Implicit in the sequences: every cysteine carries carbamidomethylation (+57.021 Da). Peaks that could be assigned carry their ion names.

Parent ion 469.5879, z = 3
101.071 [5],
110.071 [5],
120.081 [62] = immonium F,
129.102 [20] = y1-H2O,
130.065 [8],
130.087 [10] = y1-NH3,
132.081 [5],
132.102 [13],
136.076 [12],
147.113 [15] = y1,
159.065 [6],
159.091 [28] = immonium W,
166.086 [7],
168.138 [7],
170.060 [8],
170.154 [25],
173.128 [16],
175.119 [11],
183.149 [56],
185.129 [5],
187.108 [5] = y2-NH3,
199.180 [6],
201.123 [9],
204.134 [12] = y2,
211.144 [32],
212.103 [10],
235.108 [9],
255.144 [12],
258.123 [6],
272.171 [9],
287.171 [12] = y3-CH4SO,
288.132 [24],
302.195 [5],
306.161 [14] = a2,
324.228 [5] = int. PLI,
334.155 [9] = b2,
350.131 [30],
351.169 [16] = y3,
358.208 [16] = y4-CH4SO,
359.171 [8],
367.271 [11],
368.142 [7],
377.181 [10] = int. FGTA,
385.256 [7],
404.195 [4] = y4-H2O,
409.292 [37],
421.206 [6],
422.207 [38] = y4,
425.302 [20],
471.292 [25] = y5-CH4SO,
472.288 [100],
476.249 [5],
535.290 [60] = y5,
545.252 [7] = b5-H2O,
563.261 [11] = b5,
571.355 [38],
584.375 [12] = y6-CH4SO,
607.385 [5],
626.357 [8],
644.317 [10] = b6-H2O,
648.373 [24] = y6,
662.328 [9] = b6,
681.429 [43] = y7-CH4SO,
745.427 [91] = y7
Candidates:
* WFGTAVPLIAM[Oxidation]GK: 0.99
Modified residues: oxidation on M11 | Calculated monoisotopic mass: 1405.7428 Da | Precursor mass error: -0.7 ppm | Protein: NADH dehydrogenase [ubiquinone] 1 alpha subcomplex subunit 9, mitochondrial (ndufa9a, A8E515) | Organism: Danio rerio | Precursor neutral mass: 1405.742 Da | Order not fixed by the main ion series: W1-F2, G3-A5

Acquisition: Sample species: Danio rerio. Experimental condition: material: larval heads. Cleavage enzyme: trypsin. Analysis was carried out on Q Exactive. Charge deconvolution was applied to those fragments whose charge was readable.